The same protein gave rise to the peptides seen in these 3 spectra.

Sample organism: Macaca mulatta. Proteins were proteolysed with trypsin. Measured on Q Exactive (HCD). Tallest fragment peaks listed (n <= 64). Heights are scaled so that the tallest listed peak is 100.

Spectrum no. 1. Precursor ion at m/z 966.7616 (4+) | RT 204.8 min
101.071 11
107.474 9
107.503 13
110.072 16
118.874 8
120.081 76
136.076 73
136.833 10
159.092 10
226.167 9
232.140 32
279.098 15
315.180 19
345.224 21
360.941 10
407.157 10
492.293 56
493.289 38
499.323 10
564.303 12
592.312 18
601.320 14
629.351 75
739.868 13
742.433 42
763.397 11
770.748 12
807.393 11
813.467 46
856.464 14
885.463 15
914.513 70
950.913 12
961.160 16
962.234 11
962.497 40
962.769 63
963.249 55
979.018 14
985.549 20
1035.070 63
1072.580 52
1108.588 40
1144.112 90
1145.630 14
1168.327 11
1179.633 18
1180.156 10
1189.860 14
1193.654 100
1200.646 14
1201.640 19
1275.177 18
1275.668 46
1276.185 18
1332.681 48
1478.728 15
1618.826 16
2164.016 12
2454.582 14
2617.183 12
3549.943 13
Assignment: QLNRPEFLEVTLDRPFLFAVYDQSATALHFLGR [almost certain, 99%]
Peaks accounted for:
101.071 11 a1
107.474 9 unknown
107.503 13 unknown
110.072 16 Imm-H
118.874 8 unknown
120.081 76 Imm-F
136.076 73 Imm-Y
136.833 10 unknown
159.092 10 unknown
226.167 9 unknown
232.140 32 y2
279.098 15 internal-YD
315.180 19 y5^2
345.224 21 y3
360.941 10 unknown
407.157 10 internal-YDQ
492.293 56 y4
493.289 38 y9^2
499.323 10 unknown
564.303 12 b9^2
592.312 18 b5-NH3
601.320 14 unknown
629.351 75 y5
739.868 13 y13^2
742.433 42 y6
763.397 11 unknown
770.748 12 unknown
807.393 11 unknown
813.467 46 y7
856.464 14 b14^2
885.463 15 b7
914.513 70 y8
950.913 12 unknown
961.160 16 unknown
962.234 11 unknown
962.497 40 prec-NH3^4
962.769 63 unknown
963.249 55 unknown
979.018 14 unknown
985.549 20 y9
1035.070 63 b17^2
1072.580 52 y10
1108.588 40 b18^2
1144.112 90 b19^2
1145.630 14 unknown
1168.327 11 unknown
1179.633 18 unknown
1180.156 10 unknown
1189.860 14 unknown
1193.654 100 b20^2
1200.646 14 y11
1201.640 19 y11 iso1
1275.177 18 b21^2
1275.668 46 b21^2 iso1
1276.185 18 unknown
1332.681 48 b22^2
1478.728 15 y13
1618.826 16 unknown
2164.016 12 unknown
2454.582 14 unknown
2617.183 12 unknown
3549.943 13 unknown

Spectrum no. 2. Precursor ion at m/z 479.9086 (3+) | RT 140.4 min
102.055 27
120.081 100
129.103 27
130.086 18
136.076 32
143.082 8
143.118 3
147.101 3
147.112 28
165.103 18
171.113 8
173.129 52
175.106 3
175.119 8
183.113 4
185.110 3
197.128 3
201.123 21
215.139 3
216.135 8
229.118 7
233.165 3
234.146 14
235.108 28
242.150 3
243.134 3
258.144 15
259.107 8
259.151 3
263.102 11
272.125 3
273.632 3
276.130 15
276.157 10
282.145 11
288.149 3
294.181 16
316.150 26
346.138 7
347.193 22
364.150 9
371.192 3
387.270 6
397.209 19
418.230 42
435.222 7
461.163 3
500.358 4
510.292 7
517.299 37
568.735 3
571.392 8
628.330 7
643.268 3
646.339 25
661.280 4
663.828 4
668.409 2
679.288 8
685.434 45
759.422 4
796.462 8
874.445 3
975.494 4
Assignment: SLDFTDLEVAAEK [almost certain, 99%]
Peaks accounted for:
102.055 27 Imm-E
120.081 100 Imm-F
129.103 27 y1-H2O
130.086 18 y1-NH3
136.076 32 unknown
143.082 8 internal-AA
143.118 3 internal-VA-CO
147.101 3 unknown
147.112 28 y1
165.103 18 unknown
171.113 8 internal-VA
173.129 52 a2
175.106 3 unknown
175.119 8 unknown
183.113 4 b2-H2O
185.110 3 unknown
197.128 3 unknown
201.123 21 b2
215.139 3 internal-LE-CO
216.135 8 unknown
229.118 7 internal-LD
233.165 3 unknown
234.146 14 unknown
235.108 28 internal-DF-CO
242.150 3 internal-VAA
243.134 3 internal-LE
258.144 15 y2-H2O
259.107 8 unknown
259.151 3 y5^2
263.102 11 internal-DF
272.125 3 internal-AAE
273.632 3 unknown
276.130 15 unknown
276.157 10 y2
282.145 11 unknown
288.149 3 unknown
294.181 16 unknown
316.150 26 b3
346.138 7 internal-DFT-H2O
347.193 22 y3
364.150 9 internal-DFT
371.192 3 internal-EVAA
387.270 6 unknown
397.209 19 unknown
418.230 42 y4
435.222 7 unknown
461.163 3 unknown
500.358 4 unknown
510.292 7 unknown
517.299 37 y5
568.735 3 unknown
571.392 8 unknown
628.330 7 y6-H2O
643.268 3 unknown
646.339 25 y6
661.280 4 b6-H2O
663.828 4 unknown
668.409 2 unknown
679.288 8 b6
685.434 45 unknown
759.422 4 y7
796.462 8 unknown
874.445 3 y8
975.494 4 y9

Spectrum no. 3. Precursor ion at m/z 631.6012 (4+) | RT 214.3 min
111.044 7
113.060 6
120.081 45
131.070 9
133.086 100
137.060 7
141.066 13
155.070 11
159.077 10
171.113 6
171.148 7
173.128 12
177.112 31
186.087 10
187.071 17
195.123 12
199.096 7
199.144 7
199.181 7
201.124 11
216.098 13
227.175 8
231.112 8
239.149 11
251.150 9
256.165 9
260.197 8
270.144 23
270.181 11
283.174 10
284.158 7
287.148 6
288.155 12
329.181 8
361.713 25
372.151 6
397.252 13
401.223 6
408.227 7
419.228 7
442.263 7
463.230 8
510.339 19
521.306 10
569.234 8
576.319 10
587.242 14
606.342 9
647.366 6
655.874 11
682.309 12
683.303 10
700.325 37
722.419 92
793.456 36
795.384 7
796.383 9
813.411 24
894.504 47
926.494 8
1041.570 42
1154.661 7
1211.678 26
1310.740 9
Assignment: ADGQSQLLLSTVVGLFTAPDLHLK [almost certain, 99%]
Peaks accounted for:
111.044 7 unknown
113.060 6 unknown
120.081 45 Imm-F
131.070 9 unknown
133.086 100 unknown
137.060 7 unknown
141.066 13 unknown
155.070 11 unknown
159.077 10 a2
171.113 6 internal-GL
171.148 7 internal-VV-CO
173.128 12 internal-LS-CO
177.112 31 unknown
186.087 10 internal-GQ
187.071 17 b2
195.123 12 unknown
199.096 7 unknown
199.144 7 internal-VV
199.181 7 internal-LL-CO
201.124 11 internal-LS
216.098 13 a3
227.175 8 internal-LL
231.112 8 unknown
239.149 11 unknown
251.150 9 internal-LH
256.165 9 internal-VVG
260.197 8 y2
270.144 23 internal-TAP
270.181 11 internal-VGL
283.174 10 unknown
284.158 7 unknown
287.148 6 unknown
288.155 12 internal-STV
329.181 8 internal-SQL
361.713 25 y6^2
372.151 6 b4
397.252 13 y3
401.223 6 unknown
408.227 7 unknown
419.228 7 internal-GLFT
442.263 7 internal-SQLL
463.230 8 internal-PDLH
510.339 19 y4
521.306 10 unknown
569.234 8 b6-H2O
576.319 10 unknown
587.242 14 b6
606.342 9 y11^2
647.366 6 y12-NH3^2
655.874 11 y12^2
682.309 12 b7-H2O
683.303 10 b7-NH3
700.325 37 b7
722.419 92 y6
793.456 36 y7
795.384 7 unknown
796.383 9 b8-NH3
813.411 24 b8
894.504 47 y8
926.494 8 b9
1041.570 42 y9
1154.661 7 y10
1211.678 26 y11
1310.740 9 y12

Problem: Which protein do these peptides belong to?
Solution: Angiotensinogen (AGT, G7MFR4).

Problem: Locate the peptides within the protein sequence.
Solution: ADGQSQLLLSTVVGLFTAPDLHLK (197-220), SLDFTDLEVAAEK (238-250), QLNRPEFLEVTLDRPFLFAVYDQSATALHFLGR (445-477).

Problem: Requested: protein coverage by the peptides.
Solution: The sequence coverage is 70 of 485 residues, equal to 14%.